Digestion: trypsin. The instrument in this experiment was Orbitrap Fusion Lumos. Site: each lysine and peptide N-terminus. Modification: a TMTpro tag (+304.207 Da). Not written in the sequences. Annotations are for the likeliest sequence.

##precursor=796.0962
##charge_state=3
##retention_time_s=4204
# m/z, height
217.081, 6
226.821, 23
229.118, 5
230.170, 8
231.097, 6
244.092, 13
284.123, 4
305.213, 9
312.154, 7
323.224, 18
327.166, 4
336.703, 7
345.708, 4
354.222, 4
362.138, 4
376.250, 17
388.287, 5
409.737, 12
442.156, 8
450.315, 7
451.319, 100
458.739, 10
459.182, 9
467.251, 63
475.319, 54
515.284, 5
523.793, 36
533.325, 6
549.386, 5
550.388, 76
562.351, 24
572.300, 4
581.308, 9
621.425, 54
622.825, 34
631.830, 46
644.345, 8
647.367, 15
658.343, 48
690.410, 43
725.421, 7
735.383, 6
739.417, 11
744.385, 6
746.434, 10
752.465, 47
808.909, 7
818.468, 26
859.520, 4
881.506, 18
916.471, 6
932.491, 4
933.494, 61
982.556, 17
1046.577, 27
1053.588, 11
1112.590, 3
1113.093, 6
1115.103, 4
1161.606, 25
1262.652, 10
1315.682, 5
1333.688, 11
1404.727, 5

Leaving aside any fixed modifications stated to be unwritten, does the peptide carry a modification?
No, nothing to report.

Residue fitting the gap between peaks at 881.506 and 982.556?
Measured gap 101.050 versus residue mass 101.048: a match to threonine (T).

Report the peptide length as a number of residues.
17 residues.

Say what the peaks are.
m/z 451.319: y1 +K
m/z 550.388: y2 +V
m/z 621.425: y3 +A
m/z 752.465: y4 +M
m/z 881.506: y5 +E
m/z 982.556: y6 +T
m/z 1053.588: y7 +A
m/z 376.250: b1 +A
m/z 475.319: b2 +V
m/z 562.351: b3 +S
m/z 690.410: b4 +Q
m/z 818.468: b5 +Q
m/z 933.494: b6 +D
m/z 1046.577: b7 +L
m/z 1161.606: b8 +D
m/z 1262.652: b9 +T
m/z 1333.688: b10 +A
m/z 1404.727: b11 +A
m/z 916.471: b6-NH3
m/z 1315.682: b10-H2O
m/z 217.081: int(DT)
m/z 229.118: int(DL)
m/z 231.097: int(TE)
m/z 244.092: int(QD)
m/z 362.138: int(TEM)
m/z 459.182: int(SQQD)
m/z 305.213: cleaved tag

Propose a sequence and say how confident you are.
{"AVSQQDLDTAATEMAVK": "99%"}

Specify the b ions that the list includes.
b1, b2, b3, b4, b5, b6, b7, b8, b9, b10 and b11.

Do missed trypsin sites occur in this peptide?
Zero.

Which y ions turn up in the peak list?
y1, y2, y3, y4, y5, y6 and y7.

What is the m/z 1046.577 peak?
Peak at m/z 1046.577, assigned b7: the first 7 residues (AVSQQDL), charge 1+.